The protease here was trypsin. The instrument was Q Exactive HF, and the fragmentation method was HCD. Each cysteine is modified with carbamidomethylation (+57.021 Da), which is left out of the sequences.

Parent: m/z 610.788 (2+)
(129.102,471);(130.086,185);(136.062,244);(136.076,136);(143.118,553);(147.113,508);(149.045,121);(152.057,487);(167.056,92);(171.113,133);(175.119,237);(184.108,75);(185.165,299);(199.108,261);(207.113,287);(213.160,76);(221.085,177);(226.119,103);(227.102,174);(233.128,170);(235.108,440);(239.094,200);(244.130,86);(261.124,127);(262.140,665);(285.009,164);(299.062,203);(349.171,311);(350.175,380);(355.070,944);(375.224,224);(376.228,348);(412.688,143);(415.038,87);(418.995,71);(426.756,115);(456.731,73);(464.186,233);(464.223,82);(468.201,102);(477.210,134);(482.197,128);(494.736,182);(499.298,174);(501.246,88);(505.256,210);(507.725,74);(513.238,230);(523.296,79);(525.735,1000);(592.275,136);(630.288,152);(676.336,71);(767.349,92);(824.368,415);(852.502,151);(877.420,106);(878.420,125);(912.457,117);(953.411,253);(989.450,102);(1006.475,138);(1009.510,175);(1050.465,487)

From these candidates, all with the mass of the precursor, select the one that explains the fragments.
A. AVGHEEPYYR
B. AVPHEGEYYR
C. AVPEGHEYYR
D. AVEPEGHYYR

C
Tally of matched b and y ions: 5 for A, 8 for B, 11 for C and 7 for D.

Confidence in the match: high
Fragment ions: 136.076 (Imm-Y); 143.118 (a2+); 171.113 (b2+); 175.119 (y1+); 412.688 (y6++); 468.201 (y7-H2O++); 477.210 (y7++); 501.246 (y3+); 525.735 (y8++); 630.288 (y4+); 767.349 (y5+); 824.368 (y6+); 953.411 (y7+); 1050.465 (y8+)